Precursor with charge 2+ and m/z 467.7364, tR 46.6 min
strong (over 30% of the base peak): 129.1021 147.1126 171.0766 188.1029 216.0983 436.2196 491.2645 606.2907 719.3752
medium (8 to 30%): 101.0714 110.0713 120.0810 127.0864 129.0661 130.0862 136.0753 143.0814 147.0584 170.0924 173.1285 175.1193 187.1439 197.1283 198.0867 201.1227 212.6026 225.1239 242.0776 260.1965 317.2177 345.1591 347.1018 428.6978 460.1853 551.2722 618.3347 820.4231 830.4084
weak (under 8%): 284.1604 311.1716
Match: NTLDC(+71.04)GLK (prob. 90%)
Modified residues: propionamide on C5 | Calculated mass: 933.4590 Da | Mass error: -0.8 ppm | Backbone bonds with an ion: 7 of 7 | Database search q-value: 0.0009 | Source protein: Tricarboxylate transport protein, mitochondrial (Slc25a1, Q8JZU2) | Position in protein: 258-265 | Species: Mus musculus | Observed mass: 933.458 Da | Order not shown by the fragments: none
Assigned peaks:
y5	606.2907
y6	719.3752
y4	491.2645
y1-18	129.1021
a2	188.1029
y1	147.1126
b2	216.0983
y1-17	130.0862
y3	317.2177
y7	820.4231
y2	260.1965
b2-18	198.0867
int. DC(+71.04)G	347.1018
int. LDC(+71.04)G	460.1853
int. C(+71.04)GL	345.1591
b3-18	311.1716

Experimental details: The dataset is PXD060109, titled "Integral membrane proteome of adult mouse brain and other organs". Source organism: Mus musculus. Recorded for this sample: genotype: wild type; material: intestine; extract: integral membrane fraction (carbonate-extracted); time: adult. Digestion: trypsin.